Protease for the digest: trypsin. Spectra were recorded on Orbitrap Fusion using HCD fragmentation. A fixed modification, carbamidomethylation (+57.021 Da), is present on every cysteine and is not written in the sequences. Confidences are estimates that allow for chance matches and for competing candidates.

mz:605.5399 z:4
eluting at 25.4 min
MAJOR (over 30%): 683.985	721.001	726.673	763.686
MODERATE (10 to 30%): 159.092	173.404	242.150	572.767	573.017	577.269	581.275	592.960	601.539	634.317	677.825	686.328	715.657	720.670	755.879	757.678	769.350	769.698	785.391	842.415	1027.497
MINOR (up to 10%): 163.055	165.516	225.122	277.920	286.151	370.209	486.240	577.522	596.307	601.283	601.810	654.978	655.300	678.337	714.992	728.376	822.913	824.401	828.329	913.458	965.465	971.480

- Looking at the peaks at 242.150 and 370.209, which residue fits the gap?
  Gap 128.059: glutamine (Q), residue mass 128.059.

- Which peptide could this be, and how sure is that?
  IQQSADEHGVSPQAWVDHTASR - 0.99

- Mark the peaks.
  y20+++ at 726.673, y19+++ at 683.985, y6 at 686.328, b2 at 242.150, y14++ at 755.879, y7 at 785.391, y16+++ at 592.960, y21+++ at 769.350, immonium W at 159.092, y11++ at 634.317, y12++ at 677.825, y10-NH3++ at 577.269, y8 at 971.480, y15++ at 824.401, y8++ at 486.240, precursor-NH3++++ at 601.283, b3 at 370.209, y5++ at 286.151, y18+++ at 654.978, b2-NH3 at 225.122

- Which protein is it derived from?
  Methionine--tRNA ligase (metG, A0A0D8FYT4), residues 55 to 76.

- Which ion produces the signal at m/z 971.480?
  Ion y8 is the peak at m/z 971.480: the last 8 residues (WVDHTASR), charge 1+.